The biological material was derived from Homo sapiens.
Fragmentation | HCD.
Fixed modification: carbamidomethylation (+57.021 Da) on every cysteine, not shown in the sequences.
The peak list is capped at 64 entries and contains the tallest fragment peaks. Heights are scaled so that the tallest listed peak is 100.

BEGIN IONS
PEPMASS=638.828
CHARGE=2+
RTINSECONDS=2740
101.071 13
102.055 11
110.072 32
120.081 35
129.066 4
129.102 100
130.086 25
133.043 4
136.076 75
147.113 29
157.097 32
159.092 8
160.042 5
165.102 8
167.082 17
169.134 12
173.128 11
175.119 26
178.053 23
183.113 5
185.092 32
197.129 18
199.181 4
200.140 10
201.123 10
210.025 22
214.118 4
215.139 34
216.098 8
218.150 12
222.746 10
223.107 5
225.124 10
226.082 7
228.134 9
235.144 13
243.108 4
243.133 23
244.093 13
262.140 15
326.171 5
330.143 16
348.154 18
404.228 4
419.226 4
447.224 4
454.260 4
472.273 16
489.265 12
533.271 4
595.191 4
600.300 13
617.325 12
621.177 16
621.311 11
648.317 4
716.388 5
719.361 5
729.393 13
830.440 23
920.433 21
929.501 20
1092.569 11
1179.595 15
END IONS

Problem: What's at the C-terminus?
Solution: The residue is lysine (K).

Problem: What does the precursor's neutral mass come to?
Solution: First m/z − 1.00728, then × 2: 1275.641 Da.

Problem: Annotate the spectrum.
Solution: 147.11 y1+ +K, 262.14 y2+ +D, 489.27 y4+ +NL, 617.33 y5+ +Q, 716.39 y6+ +V, 830.44 y7+ +N, 929.50 y8+ +V, 1092.57 y9+ +Y, 1179.60 y10+ +S, 185.09 b2+ +PS, 348.15 b3+ +Y, 447.22 b4+ +V, 129.10 y1-H2O+, 130.09 y1-NH3+, 600.30 y5-NH3+, 167.08 b2-H2O+, 330.14 b3-H2O+, 157.10 a2+, 419.23 a4+, 101.07 Imm-Q, 136.08 Imm-Y

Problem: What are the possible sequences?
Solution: PSYVNVQNLDK (0.99)

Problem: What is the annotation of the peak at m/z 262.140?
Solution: The peak at m/z 262.140 is the ion y2+, which here means the last 2 residues (DK), charge 1+.

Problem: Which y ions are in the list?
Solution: y1, y2, y4, y5, y6, y7, y8, y9 and y10.

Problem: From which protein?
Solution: SHC-transforming protein 1 (SHC1, P29353), residues 425 to 435.

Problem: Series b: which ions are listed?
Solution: b2, b3 and b4.